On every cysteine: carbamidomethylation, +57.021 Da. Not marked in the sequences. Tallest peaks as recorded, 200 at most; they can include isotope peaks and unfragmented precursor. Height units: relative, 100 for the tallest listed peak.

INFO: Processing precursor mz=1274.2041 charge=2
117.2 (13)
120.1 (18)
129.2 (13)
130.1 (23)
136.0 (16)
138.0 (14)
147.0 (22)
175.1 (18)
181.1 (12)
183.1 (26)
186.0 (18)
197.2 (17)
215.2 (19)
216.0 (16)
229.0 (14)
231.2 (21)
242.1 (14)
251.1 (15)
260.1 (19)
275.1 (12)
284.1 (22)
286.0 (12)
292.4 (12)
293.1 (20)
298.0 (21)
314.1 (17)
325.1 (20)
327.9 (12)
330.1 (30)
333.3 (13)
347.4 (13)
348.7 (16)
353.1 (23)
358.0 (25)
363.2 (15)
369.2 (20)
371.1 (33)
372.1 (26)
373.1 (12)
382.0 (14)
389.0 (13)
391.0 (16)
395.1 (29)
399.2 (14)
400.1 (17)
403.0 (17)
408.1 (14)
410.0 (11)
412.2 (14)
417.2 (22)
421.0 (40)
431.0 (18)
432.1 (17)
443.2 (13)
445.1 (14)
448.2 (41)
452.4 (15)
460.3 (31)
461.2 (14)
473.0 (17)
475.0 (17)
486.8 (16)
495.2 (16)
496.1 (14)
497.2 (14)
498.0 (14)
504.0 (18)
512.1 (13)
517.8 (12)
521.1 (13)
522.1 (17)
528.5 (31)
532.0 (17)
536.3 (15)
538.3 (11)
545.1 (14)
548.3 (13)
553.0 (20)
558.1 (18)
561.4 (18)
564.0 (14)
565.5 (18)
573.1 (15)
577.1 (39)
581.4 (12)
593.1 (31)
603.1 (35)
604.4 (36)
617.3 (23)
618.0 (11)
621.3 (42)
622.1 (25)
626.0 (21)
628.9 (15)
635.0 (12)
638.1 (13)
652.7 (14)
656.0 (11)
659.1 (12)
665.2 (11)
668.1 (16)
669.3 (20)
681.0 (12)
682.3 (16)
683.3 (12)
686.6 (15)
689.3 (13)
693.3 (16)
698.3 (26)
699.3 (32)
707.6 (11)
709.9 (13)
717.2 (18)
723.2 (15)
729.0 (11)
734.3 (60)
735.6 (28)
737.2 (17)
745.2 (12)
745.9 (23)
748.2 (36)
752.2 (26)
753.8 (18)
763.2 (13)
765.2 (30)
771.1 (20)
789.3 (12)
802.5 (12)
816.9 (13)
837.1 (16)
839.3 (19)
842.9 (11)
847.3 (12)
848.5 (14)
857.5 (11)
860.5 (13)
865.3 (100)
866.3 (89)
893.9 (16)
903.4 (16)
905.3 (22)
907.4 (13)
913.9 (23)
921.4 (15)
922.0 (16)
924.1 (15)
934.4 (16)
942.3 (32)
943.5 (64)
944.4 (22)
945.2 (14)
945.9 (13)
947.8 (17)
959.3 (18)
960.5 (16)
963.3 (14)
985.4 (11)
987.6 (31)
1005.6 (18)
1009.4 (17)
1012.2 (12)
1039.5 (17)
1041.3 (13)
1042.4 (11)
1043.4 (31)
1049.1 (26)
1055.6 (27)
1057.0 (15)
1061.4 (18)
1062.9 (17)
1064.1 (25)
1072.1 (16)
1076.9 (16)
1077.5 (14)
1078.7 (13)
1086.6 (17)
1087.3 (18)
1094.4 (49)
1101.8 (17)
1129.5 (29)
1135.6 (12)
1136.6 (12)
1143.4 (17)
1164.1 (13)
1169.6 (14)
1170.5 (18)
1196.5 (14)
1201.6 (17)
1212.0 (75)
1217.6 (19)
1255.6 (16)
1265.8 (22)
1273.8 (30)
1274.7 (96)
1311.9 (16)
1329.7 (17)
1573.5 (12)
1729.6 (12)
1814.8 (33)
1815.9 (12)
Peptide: KYETVIMPVFGIQVPFHISTIK [very high]
Formula: C122H191N27O30S; Mass error: -1.4 ppm; Intensity explained: 16%; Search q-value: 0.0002; Protein: FACT complex subunit spt16 (dre4, Q8IRG6); Position in protein: 540-561; Measured neutral mass: 2546.394 Da; Order not shown by the fragments: K1-E3, P8-V9, F10-I12, Q13-V14, P15-F16, S19-T20
Peak labels:
imm. F: 120.1
imm. Y: 136.0
y1: 147.0
y2-H2O: 242.1
y2: 260.1
b2-NH3: 275.1
b3: 421.0
y4: 448.2
b4: 522.1
y5: 561.4
a5: 593.1
b5-H2O: 603.1
b5: 621.3
y6: 698.3
b6: 734.3
b7-H2O: 847.3
b7-NH3: 848.5
b7: 865.3
a8: 934.4
y8: 942.3
b9-H2O: 1043.4
b9: 1061.4
y10: 1169.6

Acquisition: Species in the dataset: Drosophila melanogaster and Homo sapiens. Sample conditions: strain: S2. Digestion protease: trypsin. Spectra were acquired on Orbitrap Fusion. Fragment masses are of low resolution, good to about 0.5 m/z.